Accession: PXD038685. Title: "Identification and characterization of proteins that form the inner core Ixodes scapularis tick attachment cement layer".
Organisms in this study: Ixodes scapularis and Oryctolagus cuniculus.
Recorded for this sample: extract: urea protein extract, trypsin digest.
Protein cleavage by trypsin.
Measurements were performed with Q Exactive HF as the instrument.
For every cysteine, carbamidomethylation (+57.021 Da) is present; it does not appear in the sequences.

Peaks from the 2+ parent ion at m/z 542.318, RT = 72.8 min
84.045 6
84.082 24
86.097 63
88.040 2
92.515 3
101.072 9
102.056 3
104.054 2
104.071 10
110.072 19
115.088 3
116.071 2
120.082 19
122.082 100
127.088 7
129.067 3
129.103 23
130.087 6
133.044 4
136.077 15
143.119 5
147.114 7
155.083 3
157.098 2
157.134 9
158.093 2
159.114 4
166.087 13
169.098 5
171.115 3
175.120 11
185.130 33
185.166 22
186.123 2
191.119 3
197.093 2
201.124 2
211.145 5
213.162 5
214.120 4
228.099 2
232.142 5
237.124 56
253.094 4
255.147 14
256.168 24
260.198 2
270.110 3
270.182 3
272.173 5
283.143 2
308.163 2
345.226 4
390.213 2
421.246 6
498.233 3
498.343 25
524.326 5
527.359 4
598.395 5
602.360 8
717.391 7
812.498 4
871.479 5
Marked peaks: 175.120 = y1 +R | 232.142 = y2 +G | 345.226 = y3 +L | 602.360 = y6 +GSI | 717.391 = y7 +D | 871.479 = y9 +GP | 213.162 = b2 +LV | 270.182 = b3 +G | 158.093 = y1-NH3 | 185.166 = a2 | 270.110 = int GPD | 86.097 = imm(L/I) | 88.040 = imm(D)
Peptide: LVGPDGSILGR (strong, 90%)
Modifications: none; Share of listed intensity explained: 21%; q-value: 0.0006; Source protein: Cuticle protein (IscW_ISCW001652, B7P4Q3); Position in protein: 147-157; Organism: Ixodes scapularis